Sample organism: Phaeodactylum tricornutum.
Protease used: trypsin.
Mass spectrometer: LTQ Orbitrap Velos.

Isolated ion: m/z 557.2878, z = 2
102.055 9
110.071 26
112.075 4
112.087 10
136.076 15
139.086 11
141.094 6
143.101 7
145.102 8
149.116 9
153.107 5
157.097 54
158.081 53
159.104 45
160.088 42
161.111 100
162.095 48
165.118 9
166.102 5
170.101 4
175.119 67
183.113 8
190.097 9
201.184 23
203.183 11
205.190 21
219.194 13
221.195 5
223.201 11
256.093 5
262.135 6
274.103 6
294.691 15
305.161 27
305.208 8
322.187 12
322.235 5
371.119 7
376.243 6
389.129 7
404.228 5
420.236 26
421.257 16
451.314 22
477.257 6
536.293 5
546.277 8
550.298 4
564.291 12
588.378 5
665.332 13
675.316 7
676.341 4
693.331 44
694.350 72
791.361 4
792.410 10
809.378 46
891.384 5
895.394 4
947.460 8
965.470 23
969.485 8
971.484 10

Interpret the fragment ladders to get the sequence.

The precursor, m/z 557.2878 with charge state 2+, has neutral mass 1112.561 Da.

Series: y; read from: C-terminus; start: water plus a proton (19.018):
y1 175.119: +156.101 = R
y2 322.187: +147.068 = F
y3 421.257: +99.070 = V
y4 550.298: +129.041 = E
y6 694.350: +144.052 = a gap that could be G + S
What is left from the last y ion to MH+: 419.22 = D with the terminal +304.21

Reading from the N-terminal end, the b series starts at a proton (1.007):
b1 420.236: +419.229 = D with the terminal +304.21
b2 477.257: +57.021 = G
b3 564.291: +87.034 = S
b4 693.331: +129.040 = E
b5 792.410: +99.079 = V
Remaining mass between the last b ion and MH+ - H2O: 303.15 = a gap that could be M(+15.99) + R

The peptide in the match is [iTRAQ8plex]-DGSEVFR, at 1112.577 Da by calculation.

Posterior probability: 90%
Peak labels: imm E (102.055), imm R-NH3 (112.087), y1 (175.119), int. GSE-H2O (256.093), int. GSE (274.103), y2-NH3 (305.161), y2 (322.187), y3-NH3 (404.228), b1 (420.236), y3 (421.257), b2 (477.257), a3 (536.293), b3-H2O (546.277), y4 (550.298), b3 (564.291), b4-H2O (675.316), y6-H2O (676.341), b4 (693.331), y6 (694.350), b5 (792.410)